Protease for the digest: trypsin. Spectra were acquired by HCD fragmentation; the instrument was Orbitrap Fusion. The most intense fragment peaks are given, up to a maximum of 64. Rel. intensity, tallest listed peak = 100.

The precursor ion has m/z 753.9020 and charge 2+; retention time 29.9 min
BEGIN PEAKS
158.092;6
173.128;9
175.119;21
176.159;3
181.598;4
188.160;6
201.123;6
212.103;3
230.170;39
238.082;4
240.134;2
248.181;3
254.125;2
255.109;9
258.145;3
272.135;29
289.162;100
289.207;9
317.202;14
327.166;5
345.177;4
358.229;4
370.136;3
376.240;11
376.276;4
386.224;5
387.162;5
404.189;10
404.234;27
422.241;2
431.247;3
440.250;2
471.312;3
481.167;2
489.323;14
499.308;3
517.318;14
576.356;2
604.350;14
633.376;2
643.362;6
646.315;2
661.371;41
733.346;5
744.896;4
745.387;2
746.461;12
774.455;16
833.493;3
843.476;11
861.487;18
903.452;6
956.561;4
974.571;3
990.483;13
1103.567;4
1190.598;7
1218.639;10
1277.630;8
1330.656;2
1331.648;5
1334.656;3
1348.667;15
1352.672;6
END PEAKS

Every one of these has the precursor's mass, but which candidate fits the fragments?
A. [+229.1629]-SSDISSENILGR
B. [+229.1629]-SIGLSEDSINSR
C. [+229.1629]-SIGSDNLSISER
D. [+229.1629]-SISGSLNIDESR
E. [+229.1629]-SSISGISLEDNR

Candidate E. How many b and y ions does each candidate match? 5 for A, 3 for B, 3 for C, 8 for D and 18 for E.

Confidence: 0.99
Labelled peaks: y_1 +R 175.119 | y_2 +N 289.162 | y_3 +D 404.189 | y_5 +LE 646.315 | y_6 +S 733.346 | y_8 +GI 903.452 | y_9 +S 990.483 | y_10 +I 1103.567 | y_11 +S 1190.598 | b_1 +[+229.1629]-S 317.202 | b_2 +S 404.234 | b_3 +I 517.318 | b_4 +S 604.350 | b_5 +G 661.371 | b_6 +I 774.455 | b_7 +S 861.487 | b_8 +L 974.571 | b_10 +ED 1218.639 | y_1-NH3 158.092 | y_2-NH3 272.135 | y_3-NH3 387.162 | b_2-H2O 386.224 | b_3-H2O 499.308 | b_5-H2O 643.362 | b_7-H2O 843.476 | b_8-H2O 956.561 | a_1 289.207 | a_2 376.240 | a_3 489.323 | a_4 576.356 | a_5 633.376 | a_6 746.461 | a_7 833.493 | precursor-H2O++ 744.896 | precursor-NH3++ 745.387 | int SI-CO 173.128 | int SI 201.123 | int ISG-H2O 240.134 | int ISG 258.145 | int SISG 345.177 | cleaved tag 230.170